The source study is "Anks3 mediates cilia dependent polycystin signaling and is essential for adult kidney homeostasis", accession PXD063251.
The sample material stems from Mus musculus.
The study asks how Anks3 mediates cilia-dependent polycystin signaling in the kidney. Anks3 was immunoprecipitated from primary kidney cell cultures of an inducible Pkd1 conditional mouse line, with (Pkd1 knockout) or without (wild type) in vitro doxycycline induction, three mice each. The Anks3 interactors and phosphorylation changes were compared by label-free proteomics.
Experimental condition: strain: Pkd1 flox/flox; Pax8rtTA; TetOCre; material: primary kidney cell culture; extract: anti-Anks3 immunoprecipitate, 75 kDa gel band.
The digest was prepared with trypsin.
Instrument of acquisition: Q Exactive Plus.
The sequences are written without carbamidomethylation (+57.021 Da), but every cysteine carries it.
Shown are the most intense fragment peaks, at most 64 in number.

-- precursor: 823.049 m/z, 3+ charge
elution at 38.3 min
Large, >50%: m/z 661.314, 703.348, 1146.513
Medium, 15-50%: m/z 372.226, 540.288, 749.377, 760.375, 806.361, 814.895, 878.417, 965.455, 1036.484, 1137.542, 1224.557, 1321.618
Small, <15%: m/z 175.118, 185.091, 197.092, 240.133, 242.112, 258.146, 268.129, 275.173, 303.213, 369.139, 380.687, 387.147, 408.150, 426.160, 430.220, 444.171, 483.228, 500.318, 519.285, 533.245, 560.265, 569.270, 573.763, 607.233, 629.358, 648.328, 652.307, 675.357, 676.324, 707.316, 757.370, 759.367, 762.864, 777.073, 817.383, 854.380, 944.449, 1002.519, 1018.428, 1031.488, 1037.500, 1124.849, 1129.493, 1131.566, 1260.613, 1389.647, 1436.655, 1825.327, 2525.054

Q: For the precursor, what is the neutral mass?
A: Subtract 1.00728 from the m/z and multiply the result by 3: 2466.125 Da.

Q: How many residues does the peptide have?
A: 24 amino acid residues.

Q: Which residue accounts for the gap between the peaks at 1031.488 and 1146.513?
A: Difference 115.025, in line with aspartate (D) (residue mass 115.027).

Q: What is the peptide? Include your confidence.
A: RTGGPAYGPSSDPSTASETESEKR
Estimated probability: 99%

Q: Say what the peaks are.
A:
  1146.513 b12
  703.348 b7
  661.314 y12^2+
  965.455 y8
  1321.618 y12
  760.375 b8
  1036.484 y9
  749.377 y6
  540.288 b6
  1137.542 y10
  1224.557 y11
  878.417 y7
  175.118 y1
  560.265 y10-18^2+
  675.357 a7
  1031.488 b11
  303.213 y2
  519.285 y4
  185.091 int PS
  1129.493 b12-17
  483.228 y8^2+
  573.763 b12^2+
  944.449 b10
  1436.655 y13
  569.270 y10^2+
  387.147 int PSSD
  707.316 b15-18^2+
  854.380 y16^2+
  380.687 b8^2+
  1018.428 b21^2+
  652.307 y12-18^2+
  648.328 y5
  242.112 int GPS
Probable second peptide in the scan: EKEEEELMEKPQK/2 at m/z 823.90, with b2 258.146, y2 275.173, y4 500.318, y5 629.358, y8 1002.519, y9 1131.566, y10 1260.613, y11 1389.647